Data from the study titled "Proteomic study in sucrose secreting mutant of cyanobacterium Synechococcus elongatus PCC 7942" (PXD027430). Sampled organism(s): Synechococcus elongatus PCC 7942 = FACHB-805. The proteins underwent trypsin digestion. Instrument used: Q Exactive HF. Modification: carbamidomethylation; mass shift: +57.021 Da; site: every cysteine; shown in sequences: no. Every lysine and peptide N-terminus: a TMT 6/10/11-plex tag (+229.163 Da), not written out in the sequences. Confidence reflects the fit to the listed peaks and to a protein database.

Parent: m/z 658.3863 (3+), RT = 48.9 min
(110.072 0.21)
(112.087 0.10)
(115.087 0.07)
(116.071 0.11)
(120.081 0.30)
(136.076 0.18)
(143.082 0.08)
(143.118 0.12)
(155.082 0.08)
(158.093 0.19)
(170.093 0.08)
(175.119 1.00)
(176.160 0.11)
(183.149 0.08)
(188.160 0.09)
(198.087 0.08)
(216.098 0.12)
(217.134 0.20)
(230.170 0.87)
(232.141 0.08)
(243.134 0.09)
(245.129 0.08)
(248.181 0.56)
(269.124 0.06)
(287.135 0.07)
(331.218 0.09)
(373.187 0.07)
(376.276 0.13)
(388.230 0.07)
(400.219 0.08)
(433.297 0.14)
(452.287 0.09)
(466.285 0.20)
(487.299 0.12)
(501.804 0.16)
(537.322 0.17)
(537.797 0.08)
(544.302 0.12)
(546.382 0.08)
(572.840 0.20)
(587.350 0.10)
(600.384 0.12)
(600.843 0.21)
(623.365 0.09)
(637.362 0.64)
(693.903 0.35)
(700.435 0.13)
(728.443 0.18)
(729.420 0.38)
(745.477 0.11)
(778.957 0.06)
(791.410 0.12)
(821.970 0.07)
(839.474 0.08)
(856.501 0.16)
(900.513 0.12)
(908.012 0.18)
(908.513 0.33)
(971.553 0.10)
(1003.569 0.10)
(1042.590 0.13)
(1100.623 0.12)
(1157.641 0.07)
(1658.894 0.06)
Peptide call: TNKEAAAELAVLER
Match confidence: very high
Modified residues: only the fixed ones
Elemental formula: C80[13C]8H151N21[15N]2O27
Monoisotopic mass: 1972.1359 Da
Bond coverage: 10 of 13
Protein's organism: Synechococcus elongatus
Ion assignments: immonium R-NH3 = 112.087 | y1-NH3 = 158.093 | y1 = 175.119 | tag ion = 230.170 | y2-NH3 = 287.135 | b1 = 331.218 | y3-NH3 = 400.219 | b4^2+ = 466.285 | b5^2+ = 501.804 | b6^2+ = 537.322 | b7^2+ = 572.840 | y5 = 587.350 | b8^2+ = 637.362 | b9^2+ = 693.903 | y6 = 700.435 | b10^2+ = 729.420 | b11^2+ = 778.957 | y13^2+ = 821.970 | y8 = 900.513 | y9 = 971.553 | y10 = 1042.590